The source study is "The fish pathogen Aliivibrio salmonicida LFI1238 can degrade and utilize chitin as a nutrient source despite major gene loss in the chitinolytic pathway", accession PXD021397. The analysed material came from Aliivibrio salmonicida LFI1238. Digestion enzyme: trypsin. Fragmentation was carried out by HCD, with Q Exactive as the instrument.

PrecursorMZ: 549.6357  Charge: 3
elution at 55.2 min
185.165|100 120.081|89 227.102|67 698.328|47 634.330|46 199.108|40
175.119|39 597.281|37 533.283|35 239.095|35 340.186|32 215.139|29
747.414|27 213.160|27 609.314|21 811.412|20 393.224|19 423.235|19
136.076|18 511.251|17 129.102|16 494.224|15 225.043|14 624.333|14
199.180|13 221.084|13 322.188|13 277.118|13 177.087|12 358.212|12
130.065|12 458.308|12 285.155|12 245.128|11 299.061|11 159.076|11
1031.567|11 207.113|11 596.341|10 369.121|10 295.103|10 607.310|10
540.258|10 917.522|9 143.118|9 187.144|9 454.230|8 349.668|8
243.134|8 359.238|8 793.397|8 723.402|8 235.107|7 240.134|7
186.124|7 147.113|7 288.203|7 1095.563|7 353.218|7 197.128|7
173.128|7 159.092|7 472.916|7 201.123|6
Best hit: VIPELNGLLTGM[+15.9949]AFR
Confidence: confident, 99%
Elemental formula: C74H123N19O21S
Precursor error: -0.5 ppm
Share of listed intensity explained: 54%
Bond coverage: 10 of 14
Neutral mass: 1645.885 Da
Explained peaks:
120.081  imm(F)
175.119  y1
185.165  a2
213.160  b2
285.155  internal LNG
322.188  y2
340.186  internal IPE
349.668  y6^2
393.224  y3
454.230  internal PELN
511.251  internal PELNG
533.283  y5-64
540.258  y4
597.281  y5
624.333  internal PELNGL
634.330  y6-64
698.328  y6
723.402  b7
747.414  y7-64
793.397  y7-18
811.412  y7
917.522  y9-64
1031.567  y10-64
1095.563  y10